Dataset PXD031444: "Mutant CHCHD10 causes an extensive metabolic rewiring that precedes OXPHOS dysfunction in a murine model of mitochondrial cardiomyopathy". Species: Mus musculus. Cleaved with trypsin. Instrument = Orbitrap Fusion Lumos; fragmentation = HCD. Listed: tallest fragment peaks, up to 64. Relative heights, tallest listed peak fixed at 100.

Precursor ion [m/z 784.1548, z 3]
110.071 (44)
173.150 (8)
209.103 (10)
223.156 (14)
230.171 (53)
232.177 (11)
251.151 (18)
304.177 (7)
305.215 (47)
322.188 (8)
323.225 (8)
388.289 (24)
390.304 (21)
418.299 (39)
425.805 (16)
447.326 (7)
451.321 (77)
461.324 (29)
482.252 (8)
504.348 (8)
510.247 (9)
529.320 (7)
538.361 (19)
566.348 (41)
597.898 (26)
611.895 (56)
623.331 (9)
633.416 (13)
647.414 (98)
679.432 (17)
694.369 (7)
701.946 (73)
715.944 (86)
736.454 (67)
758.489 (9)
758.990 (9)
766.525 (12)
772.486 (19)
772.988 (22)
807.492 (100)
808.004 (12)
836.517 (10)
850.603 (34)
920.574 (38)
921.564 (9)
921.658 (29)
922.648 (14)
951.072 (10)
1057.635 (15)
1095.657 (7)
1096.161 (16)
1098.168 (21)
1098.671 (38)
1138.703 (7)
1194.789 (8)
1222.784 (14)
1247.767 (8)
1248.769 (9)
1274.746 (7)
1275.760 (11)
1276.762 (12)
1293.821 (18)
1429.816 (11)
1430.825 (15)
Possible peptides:
#1 (+304.21)-IK(+304.21)APGFAHLAGLDK(+304.21): 99%
Mods: a TMTpro tag on the N-terminus, a TMTpro tag on K2 and a TMTpro tag on K14; Chemical formula: C91[13C]21H183N21[15N]6O26; Bond coverage: 12 of 13; Protein match: NADH dehydrogenase [ubiquinone] iron-sulfur protein 2, mitochondrial (Ndufs2, Q91WD5); Position in protein: 424-437
Matched peaks:
| m/z | ion |
|---|---|
| 110.07 | imm. H |
| 209.10 | int(AH) |
| 223.16 | int(HL-28) |
| 251.15 | int(HL) |
| 305.22 | whole tag |
| 322.19 | int(AHL) |
| 390.30 | a1 |
| 418.30 | b1 |
| 425.81 | b2^2+ |
| 451.32 | y1 |
| 461.32 | b3^2+ |
| 504.35 | int(K(+304.21)A) |
| 510.25 | int(PGFAH) |
| 529.32 | y7^2+ |
| 538.36 | b5^2+ |
| 566.35 | y2 |
| 611.90 | b6^2+ |
| 623.33 | int(PGFAHL) |
| 647.41 | b7^2+ |
| 679.43 | y3 |
| 715.94 | b8^2+ |
| 736.45 | y4 |
| 772.49 | b9^2+ |
| 772.99 | b9^2+ 13C |
| 807.49 | y5 |
| 808.00 | b10^2+ |
| 836.52 | b11^2+ |
| 850.60 | b2 |
| 920.57 | y6 |
| 1057.64 | y7 |
| 1194.79 | a6 |
| 1222.78 | b6 |
| 1293.82 | b7 |
| 1429.82 | y11 |
| 1430.83 | y11 13C |